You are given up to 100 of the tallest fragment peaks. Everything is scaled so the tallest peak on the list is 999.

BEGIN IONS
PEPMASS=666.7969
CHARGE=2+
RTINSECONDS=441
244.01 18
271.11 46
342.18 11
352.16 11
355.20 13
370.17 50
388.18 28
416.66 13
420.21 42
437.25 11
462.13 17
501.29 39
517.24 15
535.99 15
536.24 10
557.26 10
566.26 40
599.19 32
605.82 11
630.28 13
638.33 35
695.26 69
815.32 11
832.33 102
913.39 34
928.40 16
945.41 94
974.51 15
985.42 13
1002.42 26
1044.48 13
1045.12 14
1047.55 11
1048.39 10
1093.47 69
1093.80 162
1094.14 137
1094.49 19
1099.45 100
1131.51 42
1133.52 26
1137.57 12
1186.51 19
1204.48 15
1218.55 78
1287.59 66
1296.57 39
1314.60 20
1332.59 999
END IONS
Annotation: 271.11 = b3-H2O, 370.17 = b4-H2O, 388.18 = b4, 416.66 = y7(2+), 420.21 = y4, 437.25 = SVIH internal, 462.13 = C(+57.02)DAD internal, 557.26 = y10-H2O(2+), 566.26 = y10(2+), 638.33 = b6, 695.26 = y6, 832.33 = y7, 913.39 = b8, 945.41 = y8, 1044.48 = y9, 1099.45 = b10, 1131.51 = y10, 1218.55 = y11, 1332.59 = precursor
Match: (+57.02)-GSSVIHC(+57.02)DADSK
Reliability: 85%
Could also be: other (15%)
Modifications: carbamidomethylation on the N-terminus and carbamidomethylation on C7; Formula: C52H85N17O22S; Theoretical neutral mass: 1331.5776 Da; Bond coverage: 8 of 11; Source protein: C4b-binding protein alpha chain (C4BPA, P04003); Taxon: Homo sapiens; Measured neutral mass: 1331.579 Da; Order taken from the database: C7-D8, A9-D10, S11-K12

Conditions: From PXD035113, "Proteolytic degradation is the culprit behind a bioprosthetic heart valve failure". The sample was sourced from Homo sapiens. Enzymatic digestion was performed using trypsin. The instrument in this experiment was maXis.